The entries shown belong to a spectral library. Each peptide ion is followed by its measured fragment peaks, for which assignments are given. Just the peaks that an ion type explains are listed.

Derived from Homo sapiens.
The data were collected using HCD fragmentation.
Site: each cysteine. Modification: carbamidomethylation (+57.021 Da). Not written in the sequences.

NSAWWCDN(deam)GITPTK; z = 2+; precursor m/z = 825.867
129.102 (698) = y1-H2O
130.086 (207) = y1-NH3
133.043 (58) = imm. C(cam)
147.113 (482) = y1
159.092 (757) = imm. W
174.088 (132) = a2
184.072 (143) = b2-H2O
185.055 (153) = b2-NH3
202.082 (999) = b2
245.126 (210) = a3
248.161 (194) = y2
255.110 (246) = b3-H2O
256.093 (210) = b3-NH3
273.119 (790) = b3
327.203 (56) = y3-H2O
345.213 (896) = y3
446.261 (472) = y4
459.200 (130) = b4
616.366 (316) = y6
731.398 (210) = y7
846.422 (176) = y8
1006.456 (307) = y9
1192.527 (208) = y10
Est. probability: 99%

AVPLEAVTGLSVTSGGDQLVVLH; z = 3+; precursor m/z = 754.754
101.071 (217) = imm. Q
110.071 (410) = imm. H
143.118 (704) = a2
156.077 (999) = y1
171.113 (406) = b2
268.166 (289) = b3
269.162 (357) = y2
340.186 (295) = int. PLE
368.229 (669) = y3
411.224 (495) = int. PLEA
467.295 (257) = y4
510.291 (421) = b5
580.383 (99) = y5
581.324 (99) = b6
732.891 (77) = y15-NH3++
781.440 (220) = b8
868.478 (98) = y18-NH3++
880.475 (223) = y8
937.516 (362) = y9
1024.538 (310) = y10
1125.576 (298) = y11
Est. probability: 99%

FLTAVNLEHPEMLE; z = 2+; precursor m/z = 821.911
104.053 (61) = imm. M
110.072 (195) = imm. H
120.081 (953) = imm. F
143.118 (53) = int. AV-CO
145.098 (26) = int. TA-CO
148.061 (106) = y1
155.082 (100) = int. TA-H2O
171.113 (68) = int. AV
173.093 (200) = int. TA
187.145 (26) = int. LT-CO
197.129 (52) = int. LT-H2O
199.108 (25) = int. PE-CO
214.119 (23) = int. VN
215.139 (84) = int. LT
217.137 (49) = int. ML-CO
227.103 (86) = int. PE
228.135 (32) = int. NL
233.165 (999) = a2
235.119 (71) = int. HP
245.132 (71) = int. ML
254.150 (27) = int. TAV-H2O
261.145 (129) = y2
261.160 (604) = b2
272.161 (67) = int. TAV
344.198 (258) = b3-H2O
357.178 (22) = int. NLE
358.143 (95) = int. PEM
362.208 (249) = b3
415.234 (255) = b4-H2O
433.245 (109) = b4
471.228 (58) = int. PEML
494.238 (100) = int. NLEH
514.303 (30) = b5-H2O
618.280 (273) = y5
682.838 (52) = b12-H2O++
737.329 (157) = y6-H2O
755.342 (189) = y6
866.371 (30) = y7-H2O
884.376 (114) = y7
997.465 (79) = y8
1025.542 (29) = b9
1111.510 (425) = y9
1210.579 (314) = y10
1251.642 (32) = b11
1281.619 (192) = y11
1365.643 (54) = b12-NH3
1382.668 (418) = b12
Est. probability: 99%

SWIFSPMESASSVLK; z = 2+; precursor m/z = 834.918
120.081 (105) = imm. F
129.102 (62) = y1-H2O
130.086 (21) = y1-NH3
147.112 (27) = y1
159.091 (225) = imm. W
201.105 (49) = int. PM-CO
207.113 (24) = int. FS-CO
229.099 (61) = int. PM
233.164 (58) = int. IF-CO
235.108 (40) = int. FS
242.185 (28) = y2-H2O
246.123 (295) = a2
260.196 (49) = y2
261.159 (51) = int. IF
272.175 (34) = int. WI-CO
274.118 (999) = b2
300.169 (23) = int. WI
330.180 (17) = int. IFS-H2O
348.191 (51) = int. IFS
358.142 (84) = int. PME
359.264 (21) = y3
387.201 (261) = b3
445.173 (49) = int. SPME
446.295 (51) = y4
506.275 (17) = a4
524.770 (146) = y10++
533.327 (82) = y5
534.268 (22) = b4
559.280 (33) = y11-H2O++
568.289 (55) = y11++
593.308 (29) = a5
603.239 (20) = int. PMESAS
603.295 (18) = b5-H2O
604.368 (60) = y6
621.302 (26) = b5
632.811 (25) = y12-H2O++
691.396 (136) = y7
802.427 (23) = y8-H2O
820.440 (130) = y8
951.479 (87) = y9
1030.518 (27) = y10-H2O
1048.532 (804) = y10
1117.557 (29) = y11-H2O
1135.564 (498) = y11
1264.623 (35) = y12-H2O
1282.632 (552) = y12
1395.721 (142) = y13
Est. probability: 99%

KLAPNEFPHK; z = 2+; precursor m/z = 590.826
101.108 (47) = a1
110.071 (199) = imm. H
120.081 (64) = imm. F
129.102 (999) = y1-H2O
130.086 (250) = y1-NH3
147.113 (220) = y1
224.175 (40) = b2-H2O
225.159 (32) = b2-NH3
242.185 (37) = b2
266.161 (42) = y2-H2O
284.172 (48) = y2
285.229 (31) = a3
295.212 (137) = b3-H2O
313.224 (183) = b3
341.144 (34) = int. PNE
363.213 (124) = y3-H2O
381.224 (410) = y3
434.717 (61) = y7++
470.243 (44) = y8++
488.213 (42) = int. PNEF
528.293 (48) = y4
581.812 (61) = precursor-H2O++
722.328 (33) = int. PNEFPH
771.376 (35) = y6
772.430 (30) = a7
800.426 (38) = b7
851.409 (40) = y7-NH3
868.432 (410) = y7
897.485 (39) = b8
922.448 (32) = y8-NH3
939.459 (250) = y8
1017.498 (34) = b9-NH3
1035.529 (40) = y9-NH3
1052.541 (139) = y9
Est. probability: 99%